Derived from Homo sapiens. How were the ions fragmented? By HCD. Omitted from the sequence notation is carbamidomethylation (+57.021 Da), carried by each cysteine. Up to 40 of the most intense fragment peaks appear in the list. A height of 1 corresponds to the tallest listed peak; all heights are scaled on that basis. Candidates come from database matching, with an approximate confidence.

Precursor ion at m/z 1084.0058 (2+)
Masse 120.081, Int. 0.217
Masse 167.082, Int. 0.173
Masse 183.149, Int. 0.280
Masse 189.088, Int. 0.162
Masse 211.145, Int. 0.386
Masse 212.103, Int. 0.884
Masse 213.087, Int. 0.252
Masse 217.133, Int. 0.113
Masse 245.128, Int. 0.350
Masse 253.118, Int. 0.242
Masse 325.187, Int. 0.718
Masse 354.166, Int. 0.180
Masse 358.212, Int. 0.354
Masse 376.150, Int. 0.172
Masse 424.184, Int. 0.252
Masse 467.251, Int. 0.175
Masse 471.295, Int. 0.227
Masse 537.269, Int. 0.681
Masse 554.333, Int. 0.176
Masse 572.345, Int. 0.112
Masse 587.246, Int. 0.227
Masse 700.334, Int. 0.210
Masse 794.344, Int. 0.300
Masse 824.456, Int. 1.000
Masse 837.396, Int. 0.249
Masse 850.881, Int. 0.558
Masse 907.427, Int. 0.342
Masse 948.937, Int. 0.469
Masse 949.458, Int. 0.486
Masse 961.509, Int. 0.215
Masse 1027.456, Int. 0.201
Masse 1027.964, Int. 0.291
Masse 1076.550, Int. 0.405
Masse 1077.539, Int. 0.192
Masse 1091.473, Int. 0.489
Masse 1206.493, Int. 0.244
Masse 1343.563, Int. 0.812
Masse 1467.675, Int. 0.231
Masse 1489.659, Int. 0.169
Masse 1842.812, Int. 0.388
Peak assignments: [(824.456, "y7"), (212.103, "int. PN"), (1343.563, "b11"), (325.187, "b3"), (537.269, "b5"), (850.881, "b14^2"), (1091.473, "b9"), (948.937, "b16-H2O^2"), (1076.550, "y9"), (1842.812, "y15"), (211.145, "b2"), (358.212, "int. PFL"), (245.128, "int. PF"), (907.427, "b15^2"), (794.344, "b13^2"), (1027.964, "y17^2 M+1"), (183.149, "a2"), (213.087, "int. PD"), (424.184, "int. PNPD"), (1206.493, "b10"), (253.118, "y2"), (1467.675, "y12"), (471.295, "int. PFLL"), (587.246, "int. PNPDY"), (120.081, "immonium F"), (961.509, "y8"), (700.334, "b6"), (1027.456, "y17^2"), (354.166, "y3"), (467.251, "y4"), (376.150, "int. PDY"), (189.088, "int. TS"), (217.133, "int. PF-CO"), (572.345, "int. PFLLT")]
Assignment: IPNPDYFEDDHPFLLTSF
Estimated probability: 99%
Mods: none
Organism: Homo sapiens